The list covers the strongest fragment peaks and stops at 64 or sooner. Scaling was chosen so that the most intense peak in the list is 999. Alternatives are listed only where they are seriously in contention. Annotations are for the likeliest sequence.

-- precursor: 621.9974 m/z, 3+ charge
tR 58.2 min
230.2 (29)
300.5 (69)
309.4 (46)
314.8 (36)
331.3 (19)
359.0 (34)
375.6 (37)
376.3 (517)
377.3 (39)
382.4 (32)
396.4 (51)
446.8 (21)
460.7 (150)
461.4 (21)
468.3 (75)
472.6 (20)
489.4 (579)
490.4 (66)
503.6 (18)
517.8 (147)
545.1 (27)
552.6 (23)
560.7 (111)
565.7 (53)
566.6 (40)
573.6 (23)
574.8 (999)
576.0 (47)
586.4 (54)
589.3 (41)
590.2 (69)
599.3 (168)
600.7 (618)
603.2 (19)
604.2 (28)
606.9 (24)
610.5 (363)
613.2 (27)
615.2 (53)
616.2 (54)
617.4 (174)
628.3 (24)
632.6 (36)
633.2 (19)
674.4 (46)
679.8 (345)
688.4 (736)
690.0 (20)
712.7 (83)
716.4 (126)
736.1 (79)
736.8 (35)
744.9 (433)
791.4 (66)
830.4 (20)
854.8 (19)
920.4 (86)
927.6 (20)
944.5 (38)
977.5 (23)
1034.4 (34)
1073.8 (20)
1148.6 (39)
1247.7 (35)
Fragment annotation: y1 (376.3), y2 (489.4), y3 (617.4), y4 (716.4), y7 (944.5), b1 (331.3), b2 (468.3), b3 (628.3), b3^2 (314.8), b4 (791.4), b4^2 (396.4), b5 (920.4), b5^2 (460.7), b6 (977.5), b7 (1034.4), b7^2 (517.8), b8 (1148.6), b8^2 (574.8), b9 (1247.7), b10^2 (688.4), b11^2 (744.9), y3-H2O (599.3), y7-NH3 (927.6), y1 iso1 (377.3), y2 iso1 (490.4)
Sequence: [TMT6plex]-THC[Carbamidomethyl]YEGGNVQLK[TMT6plex]
Posterior probability: 99%
Modified residues: a TMT 6/10/11-plex tag on the N-terminus, carbamidomethylation on C3 and a TMT 6/10/11-plex tag on K12
Molecular formula: C75[13C]8H132N20[15N]2O24S
Intensity explained: 63%
Cleavages seen: 11 of 11
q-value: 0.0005
Specificity: one end was not made by the enzyme

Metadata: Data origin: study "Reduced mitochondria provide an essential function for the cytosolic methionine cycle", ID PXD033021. Origin (species): Paratrimastix pyriformis. Enzyme used for proteolysis: trypsin. Instrument: Orbitrap Fusion (fragmentation by CID). Fragment masses are of low resolution, good to about 0.5 m/z.